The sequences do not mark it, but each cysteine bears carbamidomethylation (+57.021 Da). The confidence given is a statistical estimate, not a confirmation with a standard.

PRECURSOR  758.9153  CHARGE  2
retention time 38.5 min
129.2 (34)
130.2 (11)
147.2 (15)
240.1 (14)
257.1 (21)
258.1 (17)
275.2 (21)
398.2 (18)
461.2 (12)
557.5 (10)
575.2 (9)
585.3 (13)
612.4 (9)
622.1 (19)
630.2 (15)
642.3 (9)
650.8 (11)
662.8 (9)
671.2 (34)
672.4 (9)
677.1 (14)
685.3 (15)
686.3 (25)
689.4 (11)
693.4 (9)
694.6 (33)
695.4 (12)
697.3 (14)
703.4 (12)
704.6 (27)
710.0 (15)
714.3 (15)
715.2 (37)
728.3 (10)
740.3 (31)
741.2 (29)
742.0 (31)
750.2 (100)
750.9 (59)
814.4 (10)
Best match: RKLPFTAGANGEQK (very high, 99%)
Molecular formula: C66H109N21O20; Calculated mass: 1515.8158 Da; Bond coverage: 7 of 13; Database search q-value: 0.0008
Fragment annotation:
- 750.2: prec-H2O 2+
- 750.9: prec-NH3 2+
- 129.2: a1
- 275.2: y2
- 257.1: a2 or y2-H2O
- 398.2: b3
- 147.2: y1
- 685.3: y7-H2O
- 461.2: y4
- 703.4: y7
- 814.4: b7
- 642.3: b5
- 575.2: y5

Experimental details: The digest was prepared with trypsin. Fragmentation | HCD. Fragment masses are of low resolution, good to about 0.5 m/z.